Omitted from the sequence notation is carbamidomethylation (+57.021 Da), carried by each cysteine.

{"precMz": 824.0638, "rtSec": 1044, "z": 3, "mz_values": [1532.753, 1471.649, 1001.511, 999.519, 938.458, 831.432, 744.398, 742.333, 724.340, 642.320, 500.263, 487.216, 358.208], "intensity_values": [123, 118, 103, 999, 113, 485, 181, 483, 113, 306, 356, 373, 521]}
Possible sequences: {"KQDDPGTPVGGGSSSTPASGGGSKPGGK": 0.90}
Modified residues: none | Monoisotopic mass: 2469.1732 Da | Precursor mass error: -1.5 ppm | Explained intensity: 85% | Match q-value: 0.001 | Taxon: Dreissena polymorpha | Neutral mass: 2469.170 Da
Peak annotations: {"y4": 358.208, "y9": 744.398, "y10": 831.432, "y12": 999.519, "y12^2": 500.263, "b4": 487.216, "b7": 742.333, "b9": 938.458, "b16": 1471.649}

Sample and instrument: Taxon: Dreissena polymorpha. Protein digestion was performed with trypsin. For these measurements the instrument was Q Exactive.